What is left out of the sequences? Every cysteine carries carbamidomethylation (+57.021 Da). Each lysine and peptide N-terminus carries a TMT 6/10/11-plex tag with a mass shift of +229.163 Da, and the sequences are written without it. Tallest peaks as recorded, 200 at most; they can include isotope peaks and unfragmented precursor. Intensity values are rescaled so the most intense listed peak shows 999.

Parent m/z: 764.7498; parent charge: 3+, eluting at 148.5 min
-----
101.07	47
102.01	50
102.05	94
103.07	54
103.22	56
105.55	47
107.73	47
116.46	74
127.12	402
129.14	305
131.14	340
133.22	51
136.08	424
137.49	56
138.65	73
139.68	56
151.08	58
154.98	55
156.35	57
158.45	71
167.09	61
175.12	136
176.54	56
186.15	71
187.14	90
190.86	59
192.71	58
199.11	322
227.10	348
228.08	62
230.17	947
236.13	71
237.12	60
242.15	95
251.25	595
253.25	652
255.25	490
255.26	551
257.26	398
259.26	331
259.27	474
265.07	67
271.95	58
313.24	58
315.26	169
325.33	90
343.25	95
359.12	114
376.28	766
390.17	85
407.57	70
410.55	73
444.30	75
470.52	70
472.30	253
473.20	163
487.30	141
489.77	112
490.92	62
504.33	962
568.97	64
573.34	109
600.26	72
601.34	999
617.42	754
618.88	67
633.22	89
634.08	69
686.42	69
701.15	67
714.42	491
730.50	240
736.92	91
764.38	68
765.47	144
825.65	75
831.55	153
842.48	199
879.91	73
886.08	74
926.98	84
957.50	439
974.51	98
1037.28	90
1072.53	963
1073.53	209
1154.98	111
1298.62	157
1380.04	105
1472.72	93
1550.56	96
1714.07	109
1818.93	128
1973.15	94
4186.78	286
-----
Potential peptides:
1. IEEIQDDPEYTILQK (99%)
Mods: only the fixed ones
Molecular formula: C97[13C]8H168N20[15N]2O34
Bond coverage: 12 of 14
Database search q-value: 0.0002
Protein: Uncharacterized protein (MGAL_10B076943, A0A8B6DNQ8)
Location: 706-720
Species: Mytilus galloprovincialis
Stretches of unproven order: P8-Y10
Fragment ions:
mz,ion
376.28,y(1)
504.33,y(2)
617.42,y(3)
730.50,y(4)
831.55,y(5)
343.25,b(1)
472.30,b(2)
601.34,b(3)
714.42,b(4)
842.48,b(5)
957.50,b(6)
1072.53,b(7)
487.30,y(2)-NH3
315.26,a(1)
444.30,a(2)
573.34,a(3)
199.11,int(PE-CO)
227.10,int(PE)
242.15,int(IQ)
359.12,int(QDD)
390.17,int(PEY)
101.07,immonium Q
102.05,immonium E
136.08,immonium Y
230.17,cleaved tag
127.12,tag reporter
129.14,tag reporter
131.14,tag reporter

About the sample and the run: The sample was sourced from Mytilus galloprovincialis. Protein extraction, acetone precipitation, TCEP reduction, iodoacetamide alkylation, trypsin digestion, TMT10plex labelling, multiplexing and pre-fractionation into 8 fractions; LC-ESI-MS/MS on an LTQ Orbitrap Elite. Sample conditions: material: oocytes; multiplexed conditions: seawater control, DMSO 1.5 M, ethylene glycol 1.5 M, each cryoprotectant with flash freezing or monitored slow freezing; fraction: 3. The proteins underwent trypsin digestion. Note that the instrument was LTQ Orbitrap Elite.